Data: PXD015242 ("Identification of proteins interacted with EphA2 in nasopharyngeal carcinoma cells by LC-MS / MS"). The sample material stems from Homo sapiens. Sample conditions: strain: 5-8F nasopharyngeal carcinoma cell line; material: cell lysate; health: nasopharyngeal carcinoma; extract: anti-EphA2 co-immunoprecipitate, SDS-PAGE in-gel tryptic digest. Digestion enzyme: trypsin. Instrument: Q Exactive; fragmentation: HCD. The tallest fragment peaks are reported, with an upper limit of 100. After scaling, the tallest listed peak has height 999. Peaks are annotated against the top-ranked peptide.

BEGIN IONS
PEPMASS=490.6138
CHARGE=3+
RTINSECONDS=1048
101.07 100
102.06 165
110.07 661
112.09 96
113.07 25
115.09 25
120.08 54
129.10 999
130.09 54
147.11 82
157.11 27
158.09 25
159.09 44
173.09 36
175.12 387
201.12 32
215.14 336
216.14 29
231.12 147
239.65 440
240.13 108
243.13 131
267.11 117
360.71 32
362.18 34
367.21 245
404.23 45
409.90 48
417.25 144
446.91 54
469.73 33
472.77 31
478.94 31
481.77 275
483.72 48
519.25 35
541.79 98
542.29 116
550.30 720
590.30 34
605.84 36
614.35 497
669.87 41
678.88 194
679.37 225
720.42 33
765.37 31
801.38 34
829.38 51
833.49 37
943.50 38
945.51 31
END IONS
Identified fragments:
175.12 y1 +R
239.65 y3++ +FR
720.42 y5 +IE
360.71 y5++
417.25 y6++ +L
481.77 y7++ +E
550.30 y8++ +H
367.21 y8+++
614.35 y9++ +K
409.90 y9+++
678.88 y10++ +E
243.13 b2 +LE
157.11 y1-H2O
158.09 y1-NH3
945.51 y7-NH3
472.77 y7-H2O++
541.79 y8-NH3++
605.84 y9-NH3++
669.87 y10-H2O++
215.14 a2
267.11 int HE
102.06 imm(E)
110.07 imm(H)
112.09 imm(R-NH3)
120.08 imm(F)
542.29 y8-NH3++ M+1
679.37 y10++ M+1
Call: LEKHELIEFRR
How sure: 99%
PTMs: none
Chemical formula: C66H108N20O18
Calculated mass: 1468.8150 Da
Intensity explained: 70%
Bond coverage: 8 of 10
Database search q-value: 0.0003
Observed mass: 1468.820 Da
Residues the ladder does not order: I7-E8, F9-R10